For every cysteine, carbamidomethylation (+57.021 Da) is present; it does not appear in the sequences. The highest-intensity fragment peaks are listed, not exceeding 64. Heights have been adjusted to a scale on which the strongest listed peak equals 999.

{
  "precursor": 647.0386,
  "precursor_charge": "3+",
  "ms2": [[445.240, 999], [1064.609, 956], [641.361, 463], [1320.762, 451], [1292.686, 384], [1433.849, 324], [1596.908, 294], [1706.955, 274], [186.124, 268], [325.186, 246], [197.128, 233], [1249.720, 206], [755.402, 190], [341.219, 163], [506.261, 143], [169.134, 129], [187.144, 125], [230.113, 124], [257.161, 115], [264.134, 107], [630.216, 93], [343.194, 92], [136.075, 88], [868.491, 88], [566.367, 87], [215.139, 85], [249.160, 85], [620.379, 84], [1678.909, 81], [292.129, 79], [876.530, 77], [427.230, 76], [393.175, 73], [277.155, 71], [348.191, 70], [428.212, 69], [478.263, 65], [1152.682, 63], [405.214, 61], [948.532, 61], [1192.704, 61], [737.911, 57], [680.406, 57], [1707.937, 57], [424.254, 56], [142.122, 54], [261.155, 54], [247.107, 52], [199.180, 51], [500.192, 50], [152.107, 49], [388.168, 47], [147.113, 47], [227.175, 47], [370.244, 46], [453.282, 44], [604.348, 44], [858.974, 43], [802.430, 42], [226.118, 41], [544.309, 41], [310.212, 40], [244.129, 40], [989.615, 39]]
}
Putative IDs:
1. LTQYIAGKPVLNPVPSNK [firm, 99%]
Modifications: none
Elemental formula: C89H147N23O25
Theoretical neutral mass: 1938.0938 Da
Matched intensity: 79%
Cleavages seen: 15 of 17
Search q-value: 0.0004
Taxon: Nematostella vectensis
Measured neutral mass: 1938.094 Da
Residues the ladder does not order: L1-T2, P9-V10
Identified fragments: {"y1": 147.113, "y2": 261.155, "y3": 348.191, "y4": 445.240, "y5": 544.309, "y6": 641.361, "y7": 755.402, "y8": 868.491, "y10": 1064.609, "y11": 1192.704, "y12": 1249.720, "y13": 1320.762, "y14": 1433.849, "y15": 1596.908, "b2": 215.139, "b3": 343.194, "b4": 506.261, "y2-17": 244.129, "y4-18": 427.230, "y4-17": 428.212, "y16-18": 1706.955, "y16-17": 1707.937, "b2-18": 197.128, "b3-18": 325.186, "b9-17^2": 478.263, "a2": 187.144, "GK internal": 186.124, "TQ internal": 230.113, "YI-28 internal": 249.160, "AGK internal": 257.161, "QY-28 internal": 264.134, "YI internal": 277.155, "QY internal": 292.129, "PVL internal": 310.212, "IAGK internal": 370.244, "TQY internal": 393.175, "QYI internal": 405.214, "PVLN internal": 424.254, "PVLNPV internal": 620.379, "imm(Y)": 136.075}

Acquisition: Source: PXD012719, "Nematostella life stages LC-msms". Source organism: Nematostella vectensis. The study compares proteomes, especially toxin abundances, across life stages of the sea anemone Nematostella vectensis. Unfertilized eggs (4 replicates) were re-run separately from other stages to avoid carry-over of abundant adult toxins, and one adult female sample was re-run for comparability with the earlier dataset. The proteins had been digested by trypsin. Spectrometer: Q Exactive. Note that fragments of known charge are reported as if singly charged.